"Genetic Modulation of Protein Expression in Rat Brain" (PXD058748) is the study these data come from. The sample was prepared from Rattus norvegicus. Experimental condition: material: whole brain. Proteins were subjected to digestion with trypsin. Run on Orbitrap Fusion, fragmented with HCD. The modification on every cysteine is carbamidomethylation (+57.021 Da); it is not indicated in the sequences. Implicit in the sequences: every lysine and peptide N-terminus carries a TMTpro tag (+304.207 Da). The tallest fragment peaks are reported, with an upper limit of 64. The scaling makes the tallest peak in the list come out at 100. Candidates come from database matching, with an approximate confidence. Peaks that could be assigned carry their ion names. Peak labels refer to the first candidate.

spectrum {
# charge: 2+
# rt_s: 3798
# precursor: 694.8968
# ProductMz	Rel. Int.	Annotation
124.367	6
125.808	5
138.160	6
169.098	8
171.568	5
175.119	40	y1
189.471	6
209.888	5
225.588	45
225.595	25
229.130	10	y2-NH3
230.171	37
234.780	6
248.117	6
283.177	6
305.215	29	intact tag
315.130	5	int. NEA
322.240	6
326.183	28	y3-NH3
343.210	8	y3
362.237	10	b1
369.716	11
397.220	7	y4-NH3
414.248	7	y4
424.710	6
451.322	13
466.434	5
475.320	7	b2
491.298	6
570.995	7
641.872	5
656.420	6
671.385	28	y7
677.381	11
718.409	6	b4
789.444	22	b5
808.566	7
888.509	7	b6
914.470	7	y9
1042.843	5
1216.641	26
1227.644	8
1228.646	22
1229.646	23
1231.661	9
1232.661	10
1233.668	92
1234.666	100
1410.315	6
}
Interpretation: GINEAVSAPAR
Estimated probability: 99%
Modified residues: only the fixed ones
Calculated mass: 1387.7744 Da
Share of listed intensity explained: 29%
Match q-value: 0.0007
Observed mass: 1387.779 Da